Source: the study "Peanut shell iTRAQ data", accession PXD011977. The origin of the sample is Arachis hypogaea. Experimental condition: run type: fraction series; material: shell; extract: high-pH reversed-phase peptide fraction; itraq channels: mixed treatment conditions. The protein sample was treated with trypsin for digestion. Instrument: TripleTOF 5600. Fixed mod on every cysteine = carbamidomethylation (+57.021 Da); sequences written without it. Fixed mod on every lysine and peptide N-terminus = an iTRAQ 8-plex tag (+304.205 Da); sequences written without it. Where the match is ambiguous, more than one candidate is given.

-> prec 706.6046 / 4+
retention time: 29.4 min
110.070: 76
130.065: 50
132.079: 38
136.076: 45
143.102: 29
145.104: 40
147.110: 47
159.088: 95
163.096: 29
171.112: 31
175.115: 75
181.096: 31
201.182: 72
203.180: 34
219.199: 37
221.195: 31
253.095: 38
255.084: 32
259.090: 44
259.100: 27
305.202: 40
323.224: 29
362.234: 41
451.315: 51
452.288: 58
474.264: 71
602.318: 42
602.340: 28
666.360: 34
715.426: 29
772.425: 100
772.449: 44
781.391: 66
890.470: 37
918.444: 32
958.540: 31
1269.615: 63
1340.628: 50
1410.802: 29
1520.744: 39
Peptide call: FVDDHVHDAPTPTEWGLQGIER, good
Mods: only the fixed ones; Error: -1.3 ppm; Explained intensity: 44%; Cleavages seen: 10 of 21; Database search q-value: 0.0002; Order not fixed by the main ion series: V2-D3, V6-D8, P10-W15, G16-L17, G19-E21
Peak assignments:
ion	m/z
immonium H	110.070
immonium W	159.088
y1+	175.115
b1+	452.288
y4+	474.264
y5+	602.318
b3+	666.360
y7+	772.425
b4+	781.391
b5+	918.444
b8+	1269.615
b9+	1340.628
b11-H2O+	1520.744